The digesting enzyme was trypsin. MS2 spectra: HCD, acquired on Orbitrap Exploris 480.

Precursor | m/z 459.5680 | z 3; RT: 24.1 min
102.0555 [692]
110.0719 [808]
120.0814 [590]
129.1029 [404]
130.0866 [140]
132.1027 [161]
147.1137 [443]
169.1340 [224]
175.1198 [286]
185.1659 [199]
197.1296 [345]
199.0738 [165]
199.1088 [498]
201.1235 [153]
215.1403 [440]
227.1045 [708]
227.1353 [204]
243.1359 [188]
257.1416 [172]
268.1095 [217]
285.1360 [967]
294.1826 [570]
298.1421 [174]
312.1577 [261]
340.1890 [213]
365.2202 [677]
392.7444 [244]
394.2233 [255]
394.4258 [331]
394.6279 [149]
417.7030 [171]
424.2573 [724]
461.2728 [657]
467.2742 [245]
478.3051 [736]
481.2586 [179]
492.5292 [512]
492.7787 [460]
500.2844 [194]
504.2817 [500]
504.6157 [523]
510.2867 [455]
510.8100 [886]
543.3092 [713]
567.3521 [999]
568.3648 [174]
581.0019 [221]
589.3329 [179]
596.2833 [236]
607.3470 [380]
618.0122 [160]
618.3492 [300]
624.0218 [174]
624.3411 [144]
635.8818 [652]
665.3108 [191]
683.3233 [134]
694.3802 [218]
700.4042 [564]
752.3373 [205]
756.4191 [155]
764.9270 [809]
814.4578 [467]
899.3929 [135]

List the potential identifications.
FHPVDSSELAFK
Confidence in the match: 0.99

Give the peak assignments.
m/z 102.0555: imm(E)
m/z 110.0719: imm(H)
m/z 120.0814: imm(F)
m/z 129.1029: y1-H2O
m/z 130.0866: y1-NH3
m/z 147.1137: y1
m/z 257.1416: a2
m/z 285.1360: b2
m/z 294.1826: y2
m/z 312.1577: internal-PVD
m/z 365.2202: y3
m/z 478.3051: y4
m/z 481.2586: b4
m/z 589.3329: y5-H2O
m/z 596.2833: b5
m/z 607.3470: y5
m/z 665.3108: b6-H2O
m/z 683.3233: b6
m/z 694.3802: y6
m/z 752.3373: b7-H2O
m/z 899.3929: b8

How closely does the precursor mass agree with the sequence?
The calculated m/z is 459.5663, so the error is +3.6 ppm.

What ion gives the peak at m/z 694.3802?
Peak m/z 694.3802 -> y6: the last 6 residues (SELAFK), charge 1+.

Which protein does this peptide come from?
Elongation factor G (SAMN02745219_00901, A0A1M6DGA6, Desulfofundulus thermosubterraneus), residues 546 to 557 (not unique: other genes encoding it, 1).

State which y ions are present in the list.
y1, y2, y3, y4, y5 and y6.